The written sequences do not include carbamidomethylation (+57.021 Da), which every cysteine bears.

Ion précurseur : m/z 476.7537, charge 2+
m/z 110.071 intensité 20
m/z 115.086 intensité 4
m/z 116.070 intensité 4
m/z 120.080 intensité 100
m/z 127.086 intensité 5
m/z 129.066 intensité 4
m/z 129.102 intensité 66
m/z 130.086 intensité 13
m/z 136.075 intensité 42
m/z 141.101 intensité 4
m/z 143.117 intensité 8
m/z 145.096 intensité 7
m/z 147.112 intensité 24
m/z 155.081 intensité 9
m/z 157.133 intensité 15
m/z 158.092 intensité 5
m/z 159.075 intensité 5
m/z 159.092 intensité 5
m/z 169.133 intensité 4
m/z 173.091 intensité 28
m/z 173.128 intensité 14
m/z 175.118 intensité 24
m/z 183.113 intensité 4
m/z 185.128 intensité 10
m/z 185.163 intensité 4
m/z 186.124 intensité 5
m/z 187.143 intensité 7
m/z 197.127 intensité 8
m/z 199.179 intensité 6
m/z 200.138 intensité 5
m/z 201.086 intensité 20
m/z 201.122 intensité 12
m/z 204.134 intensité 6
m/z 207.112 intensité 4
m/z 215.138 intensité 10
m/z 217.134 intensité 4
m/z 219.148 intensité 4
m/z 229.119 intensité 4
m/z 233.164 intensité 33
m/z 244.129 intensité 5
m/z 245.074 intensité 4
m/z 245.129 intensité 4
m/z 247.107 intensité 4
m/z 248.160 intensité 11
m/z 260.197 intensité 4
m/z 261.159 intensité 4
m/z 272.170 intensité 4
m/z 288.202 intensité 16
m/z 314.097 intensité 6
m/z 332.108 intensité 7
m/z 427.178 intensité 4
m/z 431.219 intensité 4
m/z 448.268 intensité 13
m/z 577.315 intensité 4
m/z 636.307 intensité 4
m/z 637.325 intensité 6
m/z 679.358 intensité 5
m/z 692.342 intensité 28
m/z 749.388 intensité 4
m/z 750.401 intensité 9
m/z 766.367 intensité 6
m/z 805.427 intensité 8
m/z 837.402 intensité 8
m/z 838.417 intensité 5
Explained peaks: 147.112: y1 +K | 248.160: y2 +T | 577.315: y5 +ESL | 692.342: y6 +D | 805.427: y7 +I | 261.159: b2 +FI | 129.102: y1-H2O | 130.086: y1-NH3 | 233.164: a2 | 314.097: DES-H2O internal | 332.108: DES internal | 120.080: Imm-F
Proposed sequence: FIDESLTK (prob. 99%)
Formula: C43H69N9O15 | Error: +1.6 ppm | Intensity explained: 42% | Bonds covered: 5 of 7

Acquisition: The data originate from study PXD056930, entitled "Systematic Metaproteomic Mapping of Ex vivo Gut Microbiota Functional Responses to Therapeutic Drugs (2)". Recorded for this sample: organism: human gut metagenome; material: feces (ex vivo cultured gut microbiota). Protease used: trypsin. Run on Orbitrap Exploris 480, fragmented with HCD.